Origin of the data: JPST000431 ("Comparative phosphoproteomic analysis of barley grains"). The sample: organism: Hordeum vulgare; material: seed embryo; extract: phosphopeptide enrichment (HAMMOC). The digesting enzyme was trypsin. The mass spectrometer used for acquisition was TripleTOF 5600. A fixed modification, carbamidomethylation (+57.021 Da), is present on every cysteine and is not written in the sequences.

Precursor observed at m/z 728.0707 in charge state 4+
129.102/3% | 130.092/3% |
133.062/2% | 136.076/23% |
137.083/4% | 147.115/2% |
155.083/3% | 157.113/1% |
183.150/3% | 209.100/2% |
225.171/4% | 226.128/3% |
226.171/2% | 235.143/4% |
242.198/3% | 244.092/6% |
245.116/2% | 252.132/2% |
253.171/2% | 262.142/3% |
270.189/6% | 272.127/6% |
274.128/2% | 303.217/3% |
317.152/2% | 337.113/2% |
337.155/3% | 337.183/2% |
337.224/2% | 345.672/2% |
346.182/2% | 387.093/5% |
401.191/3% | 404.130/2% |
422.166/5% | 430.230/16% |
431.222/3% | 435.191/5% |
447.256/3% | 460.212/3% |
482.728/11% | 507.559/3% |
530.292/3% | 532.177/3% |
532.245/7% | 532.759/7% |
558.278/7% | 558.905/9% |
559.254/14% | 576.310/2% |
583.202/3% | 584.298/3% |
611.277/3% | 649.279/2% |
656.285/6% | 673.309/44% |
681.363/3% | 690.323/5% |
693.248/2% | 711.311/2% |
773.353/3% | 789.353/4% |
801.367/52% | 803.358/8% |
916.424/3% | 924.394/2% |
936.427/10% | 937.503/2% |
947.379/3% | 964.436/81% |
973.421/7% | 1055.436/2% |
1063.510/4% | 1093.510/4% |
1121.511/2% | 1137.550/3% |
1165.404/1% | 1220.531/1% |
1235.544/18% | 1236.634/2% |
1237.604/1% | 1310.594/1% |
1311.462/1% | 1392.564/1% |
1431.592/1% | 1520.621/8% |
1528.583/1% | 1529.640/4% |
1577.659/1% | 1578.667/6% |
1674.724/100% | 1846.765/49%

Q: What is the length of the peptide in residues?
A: The peptide is 23 residues long.

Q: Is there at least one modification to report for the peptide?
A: Modifications to report: none.

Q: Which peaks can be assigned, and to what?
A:
y1-H2O: 129.102
imm Y: 136.076
y1: 147.115
PG internal: 155.083
a2: 242.198
QD internal: 244.092
y2-NH3: 245.116
PGP internal: 252.132
b2-NH3: 253.171
y2: 262.142
b2: 270.189
b5++: 337.155
b6++: 401.191
y3: 422.166
b3: 430.230
b7++: 482.728
y11+++: 507.559
b8++: 532.245
b4: 558.278
y13+++: 558.905
y16+++: 649.279
b5-NH3: 656.285
b5: 673.309
b6: 801.367
b7: 964.436
y16++: 973.421
b8: 1063.510
b10: 1235.544
y11: 1520.621
y12: 1577.659
y13: 1674.724
y15: 1846.765

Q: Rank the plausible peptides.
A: RICQDQYVGDPGPICRPWECCDK
How sure: 99%
Runners-up: nothing close

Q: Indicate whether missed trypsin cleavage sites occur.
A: After R1; 1 in total.

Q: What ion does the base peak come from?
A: The annotation at m/z 1674.724 is y13, which stands for the last 13 residues (PGPICRPWECCDK), charge 1+.

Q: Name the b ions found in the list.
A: b2, b3, b4, b5, b6, b7, b8 and b10.

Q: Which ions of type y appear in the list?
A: y1, y2, y3, y11, y12, y13, y15 and y16.